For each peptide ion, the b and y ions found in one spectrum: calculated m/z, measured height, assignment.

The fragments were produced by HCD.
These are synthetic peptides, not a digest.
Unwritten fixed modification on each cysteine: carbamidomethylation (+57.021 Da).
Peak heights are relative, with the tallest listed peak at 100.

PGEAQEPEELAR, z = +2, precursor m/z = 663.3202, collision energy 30
155.081 31 b2
175.119 14 y1
246.156 6 y2
284.124 44 b3
355.161 33 b4
357.693 4 y6(2+)
359.240 8 y3
483.220 18 b5
488.283 4 y4
612.262 26 b6
617.325 6 y5
714.378 100 y6
843.421 40 y7
967.400 3 b9
971.479 27 y8
1042.516 28 y9
1171.559 8 y10
1228.580 20 y11

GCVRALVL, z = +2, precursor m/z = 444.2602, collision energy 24
132.102 45 y1
218.059 7 b2
231.170 17 y2
272.637 1 b5(2+)
317.128 1 b3
329.179 21 b6(2+)
378.713 10 b7(2+)
415.749 1 y7(2+)
473.229 6 b4
544.266 5 b5
571.393 6 y5
657.350 81 b6
670.461 17 y6
756.419 100 b7

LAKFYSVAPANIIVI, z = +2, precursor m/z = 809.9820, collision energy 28
132.102 3 y1
185.128 3 b2
231.170 43 y2
313.223 4 b3
344.254 5 y3
460.292 5 b4
489.276 2 b9(2+)
524.795 5 b10(2+)
581.816 48 b11(2+)
623.355 15 b5
638.358 100 b12(2+)
694.900 11 b13(2+)
710.387 6 b6
739.471 15 y7
744.435 4 b14(2+)
809.456 39 b7
810.508 21 y8
880.493 48 b8
1048.583 5 b10
1162.625 34 b11
1275.710 38 b12
1388.794 18 b13

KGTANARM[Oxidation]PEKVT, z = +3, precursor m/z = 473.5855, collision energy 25
120.066 9 y1
186.124 1 b2
219.134 6 y2
287.166 1 y5(2+)
287.171 1 b3
347.229 1 y3
350.198 1 b7(2+)
358.208 1 b4
423.716 1 b8(2+)
472.243 1 b9(2+)
472.251 1 b5
474.253 100 y8(2+)
531.274 1 y9(2+)
536.764 10 b10(2+)
566.793 1 y10(2+)
573.324 1 y5
600.811 29 b11(2+)
617.316 3 y11(2+)
645.827 25 y12(2+)
650.346 13 b12(2+)
720.360 1 y6
1072.520 1 b10

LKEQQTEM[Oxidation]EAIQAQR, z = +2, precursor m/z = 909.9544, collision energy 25
175.119 30 y1
242.186 26 b2
374.215 81 y3
499.287 15 b4
502.273 100 y4
627.346 25 b5
686.394 26 y6
789.365 64 y13(2+)
853.412 28 y14(2+)
962.472 48 y8
1091.515 50 y9
1133.514 17 b9
1192.563 79 y10
1317.635 21 b11
1320.621 48 y11
1577.722 15 y13

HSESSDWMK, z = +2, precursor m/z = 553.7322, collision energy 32
147.113 100 y1
225.098 66 b2
278.153 53 y2
290.133 6 y4(2+)
354.141 8 b3
415.159 7 b7(2+)
441.173 5 b4
464.233 51 y3
643.232 91 b6
753.324 21 y6
829.311 57 b7
882.366 30 y7
960.352 20 b8
969.398 76 y8

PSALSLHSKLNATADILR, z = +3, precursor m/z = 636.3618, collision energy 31
175.119 28 y1
185.092 41 b2
256.129 48 b3
288.203 9 y2
369.213 16 b4
397.214 6 b8(2+)
401.287 31 y3
456.245 8 b5
461.261 20 b9(2+)
516.314 11 y4
517.803 15 b10(2+)
557.833 10 y10(2+)
574.825 9 b11(2+)
587.351 40 y5
610.343 9 b12(2+)
660.867 9 b13(2+)
669.878 49 y12(2+)
688.399 43 y6
696.386 13 b14(2+)
706.388 14 b7
726.420 22 y13(2+)
753.899 8 b15(2+)
759.436 35 y7
769.936 63 y14(2+)
810.441 8 b16(2+)
826.478 33 y15(2+)
861.997 57 y16(2+)
873.479 48 y8
905.513 100 y17(2+)
986.563 33 y9
1114.658 9 y10
1201.690 15 y11

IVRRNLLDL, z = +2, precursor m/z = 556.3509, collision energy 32
132.102 3 y1
213.160 1 b2
247.129 6 y2
263.185 2 b4(2+)
320.206 3 b5(2+)
360.213 1 y3
369.261 1 b3
376.748 2 b6(2+)
433.290 5 b7(2+)
450.275 1 y7(2+)
490.804 63 b8(2+)
499.809 100 y8(2+)
525.362 1 b4
743.441 1 y6

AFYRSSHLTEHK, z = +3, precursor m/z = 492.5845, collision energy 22
147.113 34 y1
219.113 16 b2
284.172 54 y2
313.158 12 b5(2+)
314.177 9 y5(2+)
356.674 3 b6(2+)
382.176 3 b3
382.706 9 y6(2+)
413.214 3 y3
425.204 100 b7(2+)
481.746 67 b8(2+)
514.262 59 y4
532.270 14 b9(2+)
547.789 3 y9(2+)
596.791 84 b10(2+)
625.309 13 b5
627.346 56 y5
629.320 67 y10(2+)
665.320 78 b11(2+)
702.855 13 y11(2+)
712.341 14 b6
849.400 18 b7
1192.575 5 b10

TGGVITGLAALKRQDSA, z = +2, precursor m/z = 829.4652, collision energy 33
159.076 6 b2
177.087 1 y2
216.098 55 b3
315.166 87 b4
420.173 2 y4
428.250 19 b5
444.749 1 y8(2+)
480.267 4 y9(2+)
529.298 7 b6
536.809 2 y10(2+)
565.320 9 y11(2+)
576.274 19 y5
586.320 8 b7
615.844 28 y12(2+)
619.883 1 b13(2+)
672.386 31 y13(2+)
683.912 2 b14(2+)
699.404 5 b8
704.369 22 y6
721.920 5 y14(2+)
741.425 18 b15(2+)
750.431 9 y15(2+)
770.441 4 b9
778.941 7 y16(2+)
784.941 2 b16(2+)
817.453 20 y7
841.478 4 b10
888.490 41 y8
954.562 2 b11
959.527 60 y9
1072.611 19 y10
1129.632 75 y11
1230.680 100 y12
1238.758 2 b13
1343.764 38 y13

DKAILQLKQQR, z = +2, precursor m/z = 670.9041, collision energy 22
175.119 19 y1
244.129 12 b2
303.178 12 y2
315.166 22 b3
428.250 53 b4
431.236 44 y3
513.825 21 y8(2+)
541.334 26 b5
549.343 82 y9(2+)
559.331 34 y4
613.391 100 y10(2+)
669.393 15 b6
672.415 35 y5
782.477 19 b7
800.474 57 y6
910.572 23 b8
913.558 87 y7
1026.642 22 y8
1038.631 10 b9
1097.679 16 y9

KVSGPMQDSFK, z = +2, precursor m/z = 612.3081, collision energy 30
147.113 10 y1
228.171 11 b2
294.181 4 y2
315.203 4 b3
372.224 1 b4
381.213 14 y3
426.700 3 y7(2+)
496.240 7 y4
600.317 1 b6
624.299 4 y5
728.376 1 b7
843.403 8 b8
852.392 14 y7
909.413 16 y8
930.435 5 b9
996.445 100 y9
1077.503 8 b10
1095.514 32 y10